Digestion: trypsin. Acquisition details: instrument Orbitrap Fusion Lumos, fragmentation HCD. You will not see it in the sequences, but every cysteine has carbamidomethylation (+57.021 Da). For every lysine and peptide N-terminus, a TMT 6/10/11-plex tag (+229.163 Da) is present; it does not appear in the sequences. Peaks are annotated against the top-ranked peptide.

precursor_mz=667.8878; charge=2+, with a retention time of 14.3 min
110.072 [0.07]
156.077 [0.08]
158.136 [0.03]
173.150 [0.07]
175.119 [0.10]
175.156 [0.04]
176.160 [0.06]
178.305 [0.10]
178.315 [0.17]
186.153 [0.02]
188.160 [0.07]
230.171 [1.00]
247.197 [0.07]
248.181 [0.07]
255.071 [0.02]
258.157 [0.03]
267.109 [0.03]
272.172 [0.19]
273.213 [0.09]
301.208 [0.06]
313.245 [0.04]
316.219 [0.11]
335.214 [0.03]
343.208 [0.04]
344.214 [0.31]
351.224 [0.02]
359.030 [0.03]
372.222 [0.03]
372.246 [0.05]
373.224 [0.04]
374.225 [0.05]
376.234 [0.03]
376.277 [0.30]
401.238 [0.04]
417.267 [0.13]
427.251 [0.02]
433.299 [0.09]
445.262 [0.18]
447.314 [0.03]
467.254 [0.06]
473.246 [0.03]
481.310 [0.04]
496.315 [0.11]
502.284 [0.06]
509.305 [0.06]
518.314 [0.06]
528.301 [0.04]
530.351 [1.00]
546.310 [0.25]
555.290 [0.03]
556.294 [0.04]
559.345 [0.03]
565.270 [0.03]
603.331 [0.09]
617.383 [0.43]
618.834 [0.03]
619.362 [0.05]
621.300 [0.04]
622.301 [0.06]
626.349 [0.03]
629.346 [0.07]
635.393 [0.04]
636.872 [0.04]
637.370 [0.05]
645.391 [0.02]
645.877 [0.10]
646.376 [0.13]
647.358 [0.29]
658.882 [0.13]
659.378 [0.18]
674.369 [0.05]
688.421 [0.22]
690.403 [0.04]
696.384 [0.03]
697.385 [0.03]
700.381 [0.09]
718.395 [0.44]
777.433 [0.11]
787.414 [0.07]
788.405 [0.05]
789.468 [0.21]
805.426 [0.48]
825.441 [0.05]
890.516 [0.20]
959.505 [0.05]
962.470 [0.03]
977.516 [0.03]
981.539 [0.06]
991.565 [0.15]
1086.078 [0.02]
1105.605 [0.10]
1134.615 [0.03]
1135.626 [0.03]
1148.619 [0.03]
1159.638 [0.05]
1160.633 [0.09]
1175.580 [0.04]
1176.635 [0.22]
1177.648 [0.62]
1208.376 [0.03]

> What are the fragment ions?
mz,ion
230.171,whole tag
316.219,a1
344.214,b1
376.277,y1
417.267,a2
427.251,b2-H2O
433.299,y2
445.262,b2
518.314,a3
528.301,b3-H2O
530.351,y3
546.310,b3
617.383,y4
619.362,a4
629.346,b4-H2O
647.358,b4
658.882,parent-H2O 2+
659.378,parent-NH3 2+
688.421,y5
690.403,a5
700.381,b5-H2O
718.395,b5
777.433,a6
787.414,b6-H2O
788.405,b6-NH3
789.468,y6
805.426,b6
890.516,y7
959.505,b8
991.565,y8

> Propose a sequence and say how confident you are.
NTTTASPGK
P(correct): 0.99

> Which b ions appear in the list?
b1, b2, b3, b4, b5, b6 and b8.